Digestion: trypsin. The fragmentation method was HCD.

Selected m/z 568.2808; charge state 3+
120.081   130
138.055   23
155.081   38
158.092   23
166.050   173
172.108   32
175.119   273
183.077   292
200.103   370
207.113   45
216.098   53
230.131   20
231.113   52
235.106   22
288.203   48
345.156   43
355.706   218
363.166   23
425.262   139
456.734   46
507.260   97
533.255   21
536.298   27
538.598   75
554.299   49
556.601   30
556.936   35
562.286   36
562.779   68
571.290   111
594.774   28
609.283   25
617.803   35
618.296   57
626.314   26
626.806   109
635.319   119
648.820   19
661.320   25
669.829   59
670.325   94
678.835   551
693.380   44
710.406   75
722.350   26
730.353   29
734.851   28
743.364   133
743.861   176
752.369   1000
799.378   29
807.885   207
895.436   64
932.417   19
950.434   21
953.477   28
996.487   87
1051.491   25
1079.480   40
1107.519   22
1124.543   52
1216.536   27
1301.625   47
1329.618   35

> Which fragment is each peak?
y1 +R = 175.12, y2 +L = 288.20, y3 +H = 425.26, y4 +E = 554.30, y5 +R = 710.41, y5++ = 355.71, y7++ +SD = 456.73, y8++ +T = 507.26, y9++ +Q = 571.29, y10++ +Q = 635.32, y11++ +S = 678.84, y12++ +F = 752.37, b2 +AQ = 200.10, y1-NH3 = 158.09, y4-H2O = 536.30, y5-NH3 = 693.38, y7-NH3 = 895.44, y8-NH3 = 996.49, y9-NH3 = 1124.54, y9-NH3++ = 562.78, y10-H2O++ = 626.31, y10-NH3++ = 626.81, y11-H2O++ = 669.83, y11-NH3++ = 670.33, y12-H2O++ = 743.36, y12-NH3++ = 743.86, y13-NH3++ = 807.89, b2-NH3 = 183.08, a2 = 172.11, int(FS-CO) = 207.11, int(SQ) = 216.10, int(FS) = 235.11, int(QFS-H2O) = 345.16, int(QFS) = 363.17, imm(F) = 120.08

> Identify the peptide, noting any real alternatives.
AQFSQQTSDREHLR (prob. 0.99)

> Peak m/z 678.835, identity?
The peak at m/z 678.835 is assigned to y11++, which represents the last 11 residues (SQQTSDREHLR), charge 2+.